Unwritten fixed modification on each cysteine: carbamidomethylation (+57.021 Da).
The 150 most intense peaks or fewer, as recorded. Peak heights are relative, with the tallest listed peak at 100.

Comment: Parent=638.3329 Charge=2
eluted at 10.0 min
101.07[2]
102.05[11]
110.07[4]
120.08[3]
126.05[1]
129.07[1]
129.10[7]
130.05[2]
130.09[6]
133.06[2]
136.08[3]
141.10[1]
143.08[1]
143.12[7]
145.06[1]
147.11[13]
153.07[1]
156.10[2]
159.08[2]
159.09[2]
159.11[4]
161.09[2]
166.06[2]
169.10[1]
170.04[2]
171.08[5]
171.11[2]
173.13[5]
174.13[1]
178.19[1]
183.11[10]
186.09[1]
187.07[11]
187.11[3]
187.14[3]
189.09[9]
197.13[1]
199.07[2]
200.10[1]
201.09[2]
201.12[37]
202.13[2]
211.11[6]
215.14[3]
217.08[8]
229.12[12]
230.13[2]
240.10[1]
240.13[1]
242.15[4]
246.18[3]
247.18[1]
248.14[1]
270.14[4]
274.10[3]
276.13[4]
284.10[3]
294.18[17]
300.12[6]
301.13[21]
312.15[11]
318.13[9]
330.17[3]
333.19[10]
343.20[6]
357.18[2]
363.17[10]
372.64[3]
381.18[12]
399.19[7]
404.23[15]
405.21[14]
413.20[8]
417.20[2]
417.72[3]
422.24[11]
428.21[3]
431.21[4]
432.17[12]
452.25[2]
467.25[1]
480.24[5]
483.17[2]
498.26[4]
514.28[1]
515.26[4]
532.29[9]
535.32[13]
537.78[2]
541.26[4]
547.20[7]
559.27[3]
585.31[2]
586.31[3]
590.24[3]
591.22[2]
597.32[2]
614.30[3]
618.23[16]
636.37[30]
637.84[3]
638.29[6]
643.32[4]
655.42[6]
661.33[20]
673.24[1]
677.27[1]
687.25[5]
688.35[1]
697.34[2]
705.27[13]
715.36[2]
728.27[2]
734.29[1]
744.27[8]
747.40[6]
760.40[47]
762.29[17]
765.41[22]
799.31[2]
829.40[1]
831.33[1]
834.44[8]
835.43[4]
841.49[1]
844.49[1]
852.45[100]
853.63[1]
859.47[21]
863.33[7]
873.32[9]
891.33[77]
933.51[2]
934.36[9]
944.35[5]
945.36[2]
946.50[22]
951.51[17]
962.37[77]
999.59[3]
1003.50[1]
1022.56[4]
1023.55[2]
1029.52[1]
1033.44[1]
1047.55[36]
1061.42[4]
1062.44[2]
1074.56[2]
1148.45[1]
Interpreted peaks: y1 147.11, y2 333.19, y3 404.23, y4 532.29, y5 661.33, y6 760.40, y7 859.47, y8 946.50, y9 1047.55, b2 229.12, b3 330.17, b4 417.20, y1-H2O 129.10, y1-NH3 130.09, y4-H2O 514.28, y4-NH3 515.26, y5-H2O 643.32, b2-H2O 211.11, b3-H2O 312.15, b4-H2O 399.19, b5-H2O 498.26, a1 102.05, a2 201.12, int VEQ 357.18, int VEQA 428.21, Q immonium 101.07, W immonium 159.09, a2 13C 202.13
Proposed peptides:
1) EVTSVVEQAWK (prob. 99%)
Calculated monoisotopic mass: 1274.6507 Da
Intensity explained: 28%
Cleavages seen: 9 of 10
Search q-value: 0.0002
Observed mass: 1274.651 Da
Residues the ladder does not order: E1-V2

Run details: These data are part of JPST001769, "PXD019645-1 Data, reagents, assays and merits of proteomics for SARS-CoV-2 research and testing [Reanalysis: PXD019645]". The proteins were cleaved with trypsin. The instrument in this experiment was Orbitrap Fusion Lumos.